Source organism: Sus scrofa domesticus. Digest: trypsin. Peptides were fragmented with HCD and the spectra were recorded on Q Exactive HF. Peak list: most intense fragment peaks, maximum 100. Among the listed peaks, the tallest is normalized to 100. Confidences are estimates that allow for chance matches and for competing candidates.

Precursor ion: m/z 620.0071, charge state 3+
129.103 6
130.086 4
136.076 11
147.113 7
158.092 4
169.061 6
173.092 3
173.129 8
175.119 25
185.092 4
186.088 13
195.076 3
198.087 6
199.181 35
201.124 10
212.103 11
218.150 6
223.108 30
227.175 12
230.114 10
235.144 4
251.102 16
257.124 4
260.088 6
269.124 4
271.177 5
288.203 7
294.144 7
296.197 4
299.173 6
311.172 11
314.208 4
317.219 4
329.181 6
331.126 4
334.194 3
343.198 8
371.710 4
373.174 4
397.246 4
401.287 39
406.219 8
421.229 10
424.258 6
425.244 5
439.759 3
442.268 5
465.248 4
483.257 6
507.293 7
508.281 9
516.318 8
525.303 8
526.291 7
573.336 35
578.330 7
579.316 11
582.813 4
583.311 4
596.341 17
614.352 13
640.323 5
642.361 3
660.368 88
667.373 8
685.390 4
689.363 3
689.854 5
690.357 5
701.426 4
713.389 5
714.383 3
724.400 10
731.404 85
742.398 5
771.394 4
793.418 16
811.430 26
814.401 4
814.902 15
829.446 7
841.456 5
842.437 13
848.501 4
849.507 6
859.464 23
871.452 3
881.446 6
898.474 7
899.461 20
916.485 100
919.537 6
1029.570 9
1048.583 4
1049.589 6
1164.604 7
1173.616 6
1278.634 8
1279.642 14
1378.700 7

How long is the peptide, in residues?
Length: 19 residues.

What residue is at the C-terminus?
R = arginine.

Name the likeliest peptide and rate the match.
1. QTVLTAAGSIGQASGDLLR [99%]

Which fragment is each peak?
158.092 is y1-NH3+ | 173.092 is int(TA) | 173.129 is int(TV-CO) | 175.119 is y1+ | 186.088 is int(GQ) | 201.124 is int(TV) | 212.103 is b2-H2O+ | 230.114 is b2+ | 257.124 is int(GQA) | 260.088 is int(SGD) | 271.177 is y2-NH3+ | 288.203 is y2+ | 299.173 is int(IGQ) | 311.172 is b3-H2O+ | 329.181 is b3+ | 331.126 is int(ASGD) | 373.174 is int(SGDL) | 401.287 is y3+ | 421.229 is y8-H2O++ | 424.258 is b4-H2O+ | 425.244 is b4-NH3+ | 442.268 is b4+ | 516.318 is y4+ | 525.303 is b5-H2O+ | 526.291 is b5-NH3+ | 573.336 is y5+ | 596.341 is b6-H2O+ | 614.352 is b6+ | 642.361 is y6-H2O+ | 660.368 is y6+ | 667.373 is b7-H2O+ | 685.390 is b7+ | 713.389 is y7-H2O+ | 714.383 is y7-NH3+ | 724.400 is b8-H2O+ | 731.404 is y7+ | 811.430 is b9-H2O+ | 829.446 is b9+ | 841.456 is y8-H2O+ | 842.437 is y8-NH3+ | 859.464 is y8+ | 898.474 is y9-H2O+ | 899.461 is y9-NH3+ | 916.485 is y9+ | 1029.570 is y10+ | 1173.616 is y12+
Looks chimeric with: LLSYVDDEAFIRDVAK (3+, m/z 618.66): 147.113 is y1+ | 218.150 is y2+ | 227.175 is b2+ | 314.208 is b3+ | 317.219 is y3+ | 848.501 is y7+ | 919.537 is y8+ | 1048.583 is y9+ | 1278.634 is y11+